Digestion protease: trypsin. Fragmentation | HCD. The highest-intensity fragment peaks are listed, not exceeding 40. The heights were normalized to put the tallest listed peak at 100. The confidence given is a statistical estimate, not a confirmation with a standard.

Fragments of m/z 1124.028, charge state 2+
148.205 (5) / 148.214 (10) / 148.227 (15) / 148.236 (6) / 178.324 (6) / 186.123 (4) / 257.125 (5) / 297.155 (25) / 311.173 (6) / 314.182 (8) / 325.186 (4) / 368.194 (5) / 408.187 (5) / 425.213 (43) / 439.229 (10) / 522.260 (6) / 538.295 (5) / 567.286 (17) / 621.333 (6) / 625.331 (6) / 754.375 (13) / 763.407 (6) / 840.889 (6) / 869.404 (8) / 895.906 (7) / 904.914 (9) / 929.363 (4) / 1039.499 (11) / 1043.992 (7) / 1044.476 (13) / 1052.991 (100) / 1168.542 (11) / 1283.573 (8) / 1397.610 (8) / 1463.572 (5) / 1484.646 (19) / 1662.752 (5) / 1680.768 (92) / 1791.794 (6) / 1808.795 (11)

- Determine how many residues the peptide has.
  21 residues in total.

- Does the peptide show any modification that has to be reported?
  The answer is no.

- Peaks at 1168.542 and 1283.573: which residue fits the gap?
  Gap: 115.031 | Match: aspartate (D) | Residue mass: 115.027

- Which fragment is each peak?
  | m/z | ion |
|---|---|
| 257.13 | int QQ |
| 297.16 | int PAQ |
| 311.17 | b4 |
| 325.19 | int QPV |
| 368.19 | int APAQ |
| 408.19 | y3-NH3 |
| 425.21 | y3 |
| 439.23 | b5 |
| 538.30 | y4 |
| 567.29 | b6 |
| 621.33 | int PAQQPV |
| 625.33 | y5 |
| 754.38 | y6 |
| 763.41 | b8 |
| 840.89 | y15++ |
| 869.40 | y7 |
| 895.91 | y16-H2O++ |
| 904.91 | y16++ |
| 1039.50 | y9 |
| 1043.99 | y19-H2O++ |
| 1044.48 | y19-NH3++ |
| 1052.99 | y19++ |
| 1168.54 | y10 |
| 1283.57 | y11 |
| 1397.61 | y12 |
| 1484.65 | y13 |
| 1662.75 | y15-H2O |
| 1680.77 | y15 |
| 1791.79 | y16-NH3 |
| 1808.80 | y16 |

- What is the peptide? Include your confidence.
  AAPAQQPVSNDEGLDESLYSR, 99%

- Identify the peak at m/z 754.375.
  Ion y6 is the peak at m/z 754.375: the last 6 residues (ESLYSR), charge 1+.

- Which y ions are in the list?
  y3, y4, y5, y6, y7, y9, y10, y11, y12, y13, y15, y16 and y19.

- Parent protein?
  Ubiquitin-activating enzyme E1 1 (FGENESH: predicted gene_2.686, A0A0K3CEN8, Rhodotorula toruloides), residues 2 to 22.